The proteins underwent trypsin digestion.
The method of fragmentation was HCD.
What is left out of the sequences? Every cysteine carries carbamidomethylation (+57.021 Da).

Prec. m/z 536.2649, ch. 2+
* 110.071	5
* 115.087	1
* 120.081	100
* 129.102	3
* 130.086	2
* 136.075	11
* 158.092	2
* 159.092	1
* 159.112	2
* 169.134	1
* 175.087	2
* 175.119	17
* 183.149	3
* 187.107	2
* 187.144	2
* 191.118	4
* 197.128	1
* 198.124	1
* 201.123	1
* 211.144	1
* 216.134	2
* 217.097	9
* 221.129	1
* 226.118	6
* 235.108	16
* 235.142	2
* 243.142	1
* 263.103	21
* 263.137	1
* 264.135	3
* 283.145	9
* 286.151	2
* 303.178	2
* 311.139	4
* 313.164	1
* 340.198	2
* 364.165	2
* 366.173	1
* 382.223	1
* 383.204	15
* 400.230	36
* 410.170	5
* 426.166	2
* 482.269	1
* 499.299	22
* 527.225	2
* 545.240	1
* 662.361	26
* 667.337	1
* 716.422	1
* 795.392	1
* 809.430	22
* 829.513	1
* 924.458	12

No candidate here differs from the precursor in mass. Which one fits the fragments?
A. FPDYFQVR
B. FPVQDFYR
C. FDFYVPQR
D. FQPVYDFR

Choice C (FDFYVPQR).

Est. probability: 99%
Ions assigned:
- 120.08: imm. F
- 400.23: y3
- 662.36: y5
- 809.43: y6
- 499.30: y4
- 263.10: b2
- 175.12: y1
- 235.11: a2
- 383.20: y3-17
- 924.46: y7
- 136.08: imm. Y
- 283.15: int FY-28
- 226.12: int PQ
- 410.17: b3
- 311.14: int FY
- 426.17: int DFY
- 286.15: y2-17
- 158.09: y1-17
- 235.14: int YV-28
- 303.18: y2
- 382.22: y3-18
- 482.27: y4-17
- 263.14: int YV
- 169.13: int VP-28
- 197.13: int VP
- 198.12: int PQ-28